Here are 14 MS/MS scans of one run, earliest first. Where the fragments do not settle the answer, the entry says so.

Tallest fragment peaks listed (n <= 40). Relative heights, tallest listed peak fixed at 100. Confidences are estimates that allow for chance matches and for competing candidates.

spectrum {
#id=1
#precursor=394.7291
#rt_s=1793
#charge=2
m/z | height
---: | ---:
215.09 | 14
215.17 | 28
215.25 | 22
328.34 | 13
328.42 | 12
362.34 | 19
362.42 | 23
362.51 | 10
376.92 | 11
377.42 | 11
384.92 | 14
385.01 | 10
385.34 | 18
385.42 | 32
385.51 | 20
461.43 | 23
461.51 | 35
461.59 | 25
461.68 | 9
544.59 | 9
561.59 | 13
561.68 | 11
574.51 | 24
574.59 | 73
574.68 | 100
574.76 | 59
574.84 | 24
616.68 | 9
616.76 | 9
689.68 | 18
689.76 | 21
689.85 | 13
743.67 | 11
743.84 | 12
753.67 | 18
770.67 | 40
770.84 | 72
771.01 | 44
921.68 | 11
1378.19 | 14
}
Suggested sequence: VDIVTNK (65%)
Measured neutral mass: 787.444 Da
Fragment assignments:
362.42,y(3) +TNK
461.51,y(4) +V
574.68,y(5) +I
689.76,y(6) +D
215.17,b(2) +VD
328.34,b(3) +I
385.42,parent-H2O 2+

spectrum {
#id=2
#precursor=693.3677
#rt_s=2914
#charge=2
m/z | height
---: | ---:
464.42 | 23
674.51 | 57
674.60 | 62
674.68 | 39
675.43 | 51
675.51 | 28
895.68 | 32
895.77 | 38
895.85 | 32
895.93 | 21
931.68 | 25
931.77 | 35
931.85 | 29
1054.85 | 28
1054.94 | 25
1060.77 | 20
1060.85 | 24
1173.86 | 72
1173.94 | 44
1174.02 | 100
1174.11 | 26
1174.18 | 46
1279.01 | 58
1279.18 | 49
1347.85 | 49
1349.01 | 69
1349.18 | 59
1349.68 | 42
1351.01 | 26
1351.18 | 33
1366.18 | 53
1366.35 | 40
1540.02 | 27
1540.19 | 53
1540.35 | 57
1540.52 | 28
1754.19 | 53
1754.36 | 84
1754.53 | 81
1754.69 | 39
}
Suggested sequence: IVLENEEQVANK (65%)
Measured neutral mass: 1384.721 Da
Fragment assignments:
931.77,y(8)
1060.85,y(9) +E
1174.02,y(10) +L
1054.85,b(9)

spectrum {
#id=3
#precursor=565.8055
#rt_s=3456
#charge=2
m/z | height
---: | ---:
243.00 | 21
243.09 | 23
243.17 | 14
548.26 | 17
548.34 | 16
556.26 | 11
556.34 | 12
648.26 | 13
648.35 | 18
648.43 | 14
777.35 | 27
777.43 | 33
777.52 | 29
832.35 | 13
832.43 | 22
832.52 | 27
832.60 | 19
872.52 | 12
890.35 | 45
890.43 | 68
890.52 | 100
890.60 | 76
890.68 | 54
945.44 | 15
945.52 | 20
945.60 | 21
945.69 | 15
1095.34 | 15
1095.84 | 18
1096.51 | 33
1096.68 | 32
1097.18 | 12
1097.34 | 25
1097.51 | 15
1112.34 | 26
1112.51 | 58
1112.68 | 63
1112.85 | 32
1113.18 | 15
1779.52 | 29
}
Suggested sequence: GQLTDLDQIK (50%)
Measured neutral mass: 1129.596 Da
Fragment assignments:
832.52,y(7)
945.60,y(8) +L
243.09,y(2)-NH3

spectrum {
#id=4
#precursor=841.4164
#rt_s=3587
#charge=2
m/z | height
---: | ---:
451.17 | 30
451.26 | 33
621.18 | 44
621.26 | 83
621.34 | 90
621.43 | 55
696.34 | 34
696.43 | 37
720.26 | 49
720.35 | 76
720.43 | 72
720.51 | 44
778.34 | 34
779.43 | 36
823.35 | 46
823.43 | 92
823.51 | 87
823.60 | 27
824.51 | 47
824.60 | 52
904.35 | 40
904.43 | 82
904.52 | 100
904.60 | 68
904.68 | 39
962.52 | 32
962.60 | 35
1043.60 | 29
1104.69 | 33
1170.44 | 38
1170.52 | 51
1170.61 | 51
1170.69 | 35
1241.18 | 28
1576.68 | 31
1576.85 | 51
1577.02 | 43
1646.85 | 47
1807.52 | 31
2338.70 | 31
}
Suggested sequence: IYDGETVAIVGESGSGK (90%)
Mods: none | Bond coverage: 4 of 16 | Measured neutral mass: 1680.818 Da
Fragment assignments:
621.34,y(7)
720.35,y(8) +V
904.52,y(10) +AI
1104.69,y(12) +TV
778.34,b(7)
962.60,b(9) +AI
1043.60,b(10)-H2O

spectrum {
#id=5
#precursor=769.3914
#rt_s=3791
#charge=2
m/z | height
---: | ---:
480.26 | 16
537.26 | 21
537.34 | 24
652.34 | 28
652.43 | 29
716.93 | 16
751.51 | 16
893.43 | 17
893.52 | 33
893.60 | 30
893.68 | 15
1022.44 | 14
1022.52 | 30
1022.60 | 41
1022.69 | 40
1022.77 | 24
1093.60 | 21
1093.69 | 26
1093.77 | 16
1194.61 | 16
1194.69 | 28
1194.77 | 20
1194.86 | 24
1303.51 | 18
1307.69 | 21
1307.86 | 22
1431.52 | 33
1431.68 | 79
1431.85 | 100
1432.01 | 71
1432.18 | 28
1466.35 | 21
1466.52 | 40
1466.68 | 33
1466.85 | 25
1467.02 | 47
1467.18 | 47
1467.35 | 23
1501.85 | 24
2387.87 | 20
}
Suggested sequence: ETITAEQIDYINK (90%)
Mods: none | Bond coverage: 7 of 12 | Measured neutral mass: 1536.768 Da
Fragment assignments:
537.34,y(4)
652.43,y(5) +D
893.52,y(7) +QI
1022.60,y(8) +E
1093.69,y(9) +A
1194.69,y(10) +T
1307.86,y(11) +I

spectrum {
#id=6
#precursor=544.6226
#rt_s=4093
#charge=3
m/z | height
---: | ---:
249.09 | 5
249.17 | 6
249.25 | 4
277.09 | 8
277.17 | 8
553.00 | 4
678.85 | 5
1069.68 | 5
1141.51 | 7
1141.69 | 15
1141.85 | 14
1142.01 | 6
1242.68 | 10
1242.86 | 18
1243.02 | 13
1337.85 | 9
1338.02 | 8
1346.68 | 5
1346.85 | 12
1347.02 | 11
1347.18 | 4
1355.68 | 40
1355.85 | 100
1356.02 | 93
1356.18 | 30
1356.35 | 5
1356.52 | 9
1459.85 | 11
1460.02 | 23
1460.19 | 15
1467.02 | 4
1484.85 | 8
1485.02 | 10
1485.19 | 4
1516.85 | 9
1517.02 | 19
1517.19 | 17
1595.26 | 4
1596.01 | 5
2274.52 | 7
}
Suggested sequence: not identified
Measured neutral mass: 1630.846 Da

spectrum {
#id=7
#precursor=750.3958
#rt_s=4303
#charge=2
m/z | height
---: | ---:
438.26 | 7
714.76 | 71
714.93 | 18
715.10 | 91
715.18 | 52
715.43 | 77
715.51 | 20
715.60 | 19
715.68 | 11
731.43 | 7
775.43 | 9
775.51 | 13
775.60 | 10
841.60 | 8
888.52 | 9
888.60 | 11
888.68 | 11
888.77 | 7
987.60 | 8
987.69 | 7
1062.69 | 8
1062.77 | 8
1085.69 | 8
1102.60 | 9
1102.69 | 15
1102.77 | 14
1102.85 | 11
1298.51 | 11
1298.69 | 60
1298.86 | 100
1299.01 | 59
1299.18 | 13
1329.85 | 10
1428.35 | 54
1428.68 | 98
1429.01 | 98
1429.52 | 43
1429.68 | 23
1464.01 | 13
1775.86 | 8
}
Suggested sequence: SNPVDVITHVYQK (70%)
Measured neutral mass: 1498.777 Da
Fragment assignments:
438.26,y(3) +YQK
775.51,y(6) +THV
888.60,y(7) +I
987.60,y(8) +V
1102.69,y(9) +D
1298.86,y(11) +PV
1062.69,b(10)
1085.69,y(9)-NH3

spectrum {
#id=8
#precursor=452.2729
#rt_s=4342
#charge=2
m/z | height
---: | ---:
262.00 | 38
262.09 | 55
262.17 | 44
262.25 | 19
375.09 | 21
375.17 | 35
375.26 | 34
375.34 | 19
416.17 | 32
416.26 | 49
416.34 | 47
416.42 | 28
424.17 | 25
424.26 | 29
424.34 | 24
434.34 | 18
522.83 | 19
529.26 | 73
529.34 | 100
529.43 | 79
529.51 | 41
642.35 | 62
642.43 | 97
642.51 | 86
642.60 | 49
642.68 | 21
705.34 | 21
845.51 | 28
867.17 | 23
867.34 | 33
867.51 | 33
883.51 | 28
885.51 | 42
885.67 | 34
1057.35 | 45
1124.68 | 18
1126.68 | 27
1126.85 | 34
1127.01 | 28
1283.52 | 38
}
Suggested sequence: FNIIQIR (90%)
Mods: none | Bond coverage: 3 of 6 | Measured neutral mass: 902.531 Da
Fragment assignments:
416.26,y(3) +QIR
529.34,y(4) +I
642.43,y(5) +I
262.09,b(2) +FN
375.17,b(3) +I

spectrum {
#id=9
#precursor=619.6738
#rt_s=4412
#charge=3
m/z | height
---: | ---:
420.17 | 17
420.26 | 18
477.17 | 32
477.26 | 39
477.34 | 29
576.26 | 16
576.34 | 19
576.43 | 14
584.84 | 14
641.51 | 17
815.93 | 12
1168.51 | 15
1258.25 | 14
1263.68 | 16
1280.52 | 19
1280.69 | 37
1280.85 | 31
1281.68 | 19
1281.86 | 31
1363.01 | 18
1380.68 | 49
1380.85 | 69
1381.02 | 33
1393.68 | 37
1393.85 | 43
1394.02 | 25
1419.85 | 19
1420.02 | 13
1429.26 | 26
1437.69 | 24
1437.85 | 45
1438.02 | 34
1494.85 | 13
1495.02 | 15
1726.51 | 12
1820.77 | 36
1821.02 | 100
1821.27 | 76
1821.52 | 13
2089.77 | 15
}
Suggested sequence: unidentified
Measured neutral mass: 1856.000 Da

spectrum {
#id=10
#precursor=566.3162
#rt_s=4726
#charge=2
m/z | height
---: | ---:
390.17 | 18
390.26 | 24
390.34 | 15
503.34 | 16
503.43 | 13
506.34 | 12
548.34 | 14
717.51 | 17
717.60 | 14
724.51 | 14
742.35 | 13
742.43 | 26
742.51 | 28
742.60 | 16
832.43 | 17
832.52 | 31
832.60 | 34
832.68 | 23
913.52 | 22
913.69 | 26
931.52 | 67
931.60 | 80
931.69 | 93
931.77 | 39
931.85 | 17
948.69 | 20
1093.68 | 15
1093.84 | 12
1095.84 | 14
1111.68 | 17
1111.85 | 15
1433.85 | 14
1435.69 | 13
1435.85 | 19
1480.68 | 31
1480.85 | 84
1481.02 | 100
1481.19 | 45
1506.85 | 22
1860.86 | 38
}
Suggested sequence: SIVDTLLDQK (90%)
Mods: none | Bond coverage: 5 of 9 | Measured neutral mass: 1130.618 Da
Fragment assignments:
390.26,y(3) +DQK
503.34,y(4) +L
717.51,y(6) +TL
832.60,y(7) +D
931.69,y(8) +V
742.51,b(7)
913.69,y(8)-H2O
724.51,b(7)-H2O

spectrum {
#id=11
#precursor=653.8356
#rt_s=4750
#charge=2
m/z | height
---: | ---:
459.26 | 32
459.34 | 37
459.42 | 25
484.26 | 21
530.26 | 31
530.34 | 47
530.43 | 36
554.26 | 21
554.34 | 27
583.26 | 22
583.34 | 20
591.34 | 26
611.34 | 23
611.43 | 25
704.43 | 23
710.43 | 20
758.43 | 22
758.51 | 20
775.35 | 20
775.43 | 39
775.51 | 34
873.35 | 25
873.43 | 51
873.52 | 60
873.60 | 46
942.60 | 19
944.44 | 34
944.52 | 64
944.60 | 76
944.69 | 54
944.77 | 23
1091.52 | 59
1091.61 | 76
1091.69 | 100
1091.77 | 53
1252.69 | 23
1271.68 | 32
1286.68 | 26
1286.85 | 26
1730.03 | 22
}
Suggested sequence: TNFADEVAAQLK (99%)
Mods: none | Bond coverage: 6 of 11 | Measured neutral mass: 1305.657 Da
Fragment assignments:
459.34,y(4)
530.34,y(5) +A
758.43,y(7) +EV
873.52,y(8) +D
944.60,y(9) +A
1091.69,y(10) +F
611.43,y(6)-H2O

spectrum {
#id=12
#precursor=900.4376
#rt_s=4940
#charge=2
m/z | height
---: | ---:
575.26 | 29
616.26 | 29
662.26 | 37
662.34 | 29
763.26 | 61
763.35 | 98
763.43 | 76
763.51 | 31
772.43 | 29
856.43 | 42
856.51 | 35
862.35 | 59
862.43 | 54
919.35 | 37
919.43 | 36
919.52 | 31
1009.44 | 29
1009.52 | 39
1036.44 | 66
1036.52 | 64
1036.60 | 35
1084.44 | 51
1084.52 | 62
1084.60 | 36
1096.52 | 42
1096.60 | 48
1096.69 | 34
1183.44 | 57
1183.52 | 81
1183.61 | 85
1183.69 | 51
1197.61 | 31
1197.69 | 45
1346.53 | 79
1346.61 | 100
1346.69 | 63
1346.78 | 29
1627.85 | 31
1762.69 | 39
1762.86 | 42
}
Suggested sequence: VDC(cam)DIIDLNLGC(cam)PAPK (60%)
Measured neutral mass: 1798.861 Da
Fragment assignments:
856.43,y(8)
1084.52,y(10) +DL
1197.69,y(11) +I
575.26,a(5)

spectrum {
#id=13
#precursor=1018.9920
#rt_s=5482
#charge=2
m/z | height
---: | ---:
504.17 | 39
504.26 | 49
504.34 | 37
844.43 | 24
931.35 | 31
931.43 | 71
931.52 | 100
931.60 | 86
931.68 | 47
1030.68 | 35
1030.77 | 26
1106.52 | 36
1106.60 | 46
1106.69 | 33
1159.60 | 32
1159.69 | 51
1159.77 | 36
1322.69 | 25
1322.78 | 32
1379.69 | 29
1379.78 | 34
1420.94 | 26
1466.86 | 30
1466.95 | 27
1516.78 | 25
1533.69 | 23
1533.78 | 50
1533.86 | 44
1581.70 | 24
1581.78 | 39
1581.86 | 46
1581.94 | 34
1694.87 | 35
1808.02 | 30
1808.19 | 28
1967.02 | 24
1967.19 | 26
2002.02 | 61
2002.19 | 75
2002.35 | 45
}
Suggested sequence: NN(deam)IIDSGYEVSNLINENK (55%); or N(deam)NIIDSGYEVSNLINENK (40%)
The fragments leave the site open.
Measured neutral mass: 2035.969 Da
Fragment assignments for the first candidate:
504.26,y(4)
844.43,y(7) +NLI
931.52,y(8) +S
1030.68,y(9) +V
1159.69,y(10) +E
1322.78,y(11) +Y
1379.78,y(12) +G
1466.86,y(13) +S
1581.86,y(14) +D
1694.87,y(15) +I
1808.02,y(16) +I
1106.60,b(10)
1420.94,b(13) +SNL
1533.78,b(14) +I
1516.78,b(14)-NH3

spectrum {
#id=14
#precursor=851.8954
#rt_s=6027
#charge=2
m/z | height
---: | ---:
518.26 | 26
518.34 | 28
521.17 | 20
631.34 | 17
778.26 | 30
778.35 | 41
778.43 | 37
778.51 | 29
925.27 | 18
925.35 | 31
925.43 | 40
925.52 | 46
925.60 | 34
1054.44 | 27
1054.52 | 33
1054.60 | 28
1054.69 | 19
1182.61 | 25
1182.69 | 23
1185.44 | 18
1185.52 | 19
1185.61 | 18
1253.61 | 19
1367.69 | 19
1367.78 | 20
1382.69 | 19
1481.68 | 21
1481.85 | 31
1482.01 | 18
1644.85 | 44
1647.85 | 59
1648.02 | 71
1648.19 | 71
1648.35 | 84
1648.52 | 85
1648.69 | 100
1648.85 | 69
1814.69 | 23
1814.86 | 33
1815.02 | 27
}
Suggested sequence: (cam)-DYNAQEFFINWAK (40%); or D(cam)YNAQEFFINWAK (25%)
The fragments leave the site open.
Measured neutral mass: 1701.776 Da
Fragment assignments for the first candidate:
518.34,y(4)
778.43,y(6) +FI
925.52,y(7) +F
1054.52,y(8) +E
1182.61,y(9) +Q
1253.61,y(10) +A
1367.78,y(11) +N
521.17,b(4)
1185.52,b(9)
631.34,y(5) or b(5)-H2O

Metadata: The study covers Mycoplasmoides genitalium G37 and Mycoplasma mycoides subsp. capri str. GM12. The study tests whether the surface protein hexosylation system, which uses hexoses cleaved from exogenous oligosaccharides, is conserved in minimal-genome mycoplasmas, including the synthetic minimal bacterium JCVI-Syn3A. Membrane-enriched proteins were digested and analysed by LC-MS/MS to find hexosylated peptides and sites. Sample conditions: strain: JCVI-Syn3A; material: membrane-enriched cell fraction; genotype: synthetic minimal genome; medium: SP4 medium with 3 mg/mL maltose; time: stationary phase; extract: trypsin/Lys-C digest, C18 cleanup. Digestion was done with trypsin. The instrument in this experiment was LTQ Orbitrap Velos Pro. The fragment scans are low resolution (about ±0.5 m/z).